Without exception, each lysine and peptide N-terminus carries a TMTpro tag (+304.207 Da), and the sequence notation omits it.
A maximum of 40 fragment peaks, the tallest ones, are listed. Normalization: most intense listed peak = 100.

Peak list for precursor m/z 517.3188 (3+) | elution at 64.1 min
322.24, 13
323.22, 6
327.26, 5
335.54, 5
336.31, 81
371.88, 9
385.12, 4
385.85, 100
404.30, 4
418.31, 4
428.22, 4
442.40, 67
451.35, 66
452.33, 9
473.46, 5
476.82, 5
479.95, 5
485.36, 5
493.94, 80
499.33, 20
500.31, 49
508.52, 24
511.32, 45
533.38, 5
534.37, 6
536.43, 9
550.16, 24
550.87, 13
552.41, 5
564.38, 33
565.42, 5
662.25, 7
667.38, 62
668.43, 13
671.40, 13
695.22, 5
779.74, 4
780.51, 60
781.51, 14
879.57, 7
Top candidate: AGTHVLCIK 99%
Chemical formula: C57[13C]14H122N14[15N]4O17S; Calculated mass: 1548.9307 Da; Precursor mass error: +2.5 ppm; Backbone bonds with an ion: 6 of 8; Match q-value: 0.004; From protein: Pyruvate carboxylase (Pcb, Q0E9E2); Residues: 752-760; Taxon: Drosophila melanogaster
Interpreted peaks:
ion	m/z
y1	451.35
y2	564.38
y3	667.38
y4	780.51
y5	879.57
b3	534.37
b4	671.40
b4²⁺	336.31
b5²⁺	385.85
b6²⁺	442.40
b7²⁺	493.94
b4-H2O²⁺	327.26
b8²⁺ or y7-H2O²⁺	550.16
parent-H2O³⁺	511.32
y1 iso1	452.33
y2 iso1	565.42
y3 iso1	668.43
y4 iso1	781.51

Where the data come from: Organism(s): Drosophila melanogaster. Conditions of this sample: material: larval brain; extract: streptavidin pull-down of biotinylated proteins. The enzyme used for digestion was trypsin. How were the spectra acquired? On Orbitrap Fusion Lumos, using CID. Fragments were measured at unit resolution, so match them within 0.5 m/z.